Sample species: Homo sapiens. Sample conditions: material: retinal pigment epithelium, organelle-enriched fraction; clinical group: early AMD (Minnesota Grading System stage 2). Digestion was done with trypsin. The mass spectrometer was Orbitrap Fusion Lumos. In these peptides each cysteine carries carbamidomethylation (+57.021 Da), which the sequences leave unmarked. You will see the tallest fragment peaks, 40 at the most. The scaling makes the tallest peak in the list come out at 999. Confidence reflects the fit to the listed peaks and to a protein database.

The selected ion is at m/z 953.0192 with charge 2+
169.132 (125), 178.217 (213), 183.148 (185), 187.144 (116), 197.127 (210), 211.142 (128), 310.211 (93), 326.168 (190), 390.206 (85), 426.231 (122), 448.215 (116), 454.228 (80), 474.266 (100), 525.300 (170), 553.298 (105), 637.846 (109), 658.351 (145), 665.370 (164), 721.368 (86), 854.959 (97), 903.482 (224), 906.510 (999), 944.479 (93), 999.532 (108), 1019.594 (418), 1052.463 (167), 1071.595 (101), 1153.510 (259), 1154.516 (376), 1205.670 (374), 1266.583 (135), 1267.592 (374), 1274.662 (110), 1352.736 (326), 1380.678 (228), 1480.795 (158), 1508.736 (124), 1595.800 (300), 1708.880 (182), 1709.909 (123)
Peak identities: a2 (169.132), PL-CO internal (183.148), b2 (197.127), PL internal (211.142), b3 (310.211), PLD internal (326.168), PLDGA internal (454.228), b6 (553.298), y16++ (854.959), y17++ (903.482), y9 (906.510), b9 (999.532), y10 (1019.594), y11 (1205.670), y12 (1352.736), y14 (1480.795)
Best candidate: VPLDGAFWIPRPPAGSPK
Confidence in the match: probable, 90%
Other contenders: -
Modifications: none | Molecular formula: C91H137N23O22 | Calculated monoisotopic mass: 1904.0309 Da | Share of listed intensity explained: 49% | Bonds covered: 8 of 17 | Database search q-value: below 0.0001 | Protein's organism: Homo sapiens | Observed mass: 1904.024 Da | Order taken from the database: G5-A6, P10-K18
Apparently also in the isolation window: VPLSQLLTSEDMTVSQR (2+), giving y3 (390.206), b5 (525.300), y9 (1052.463), y10 (1153.510)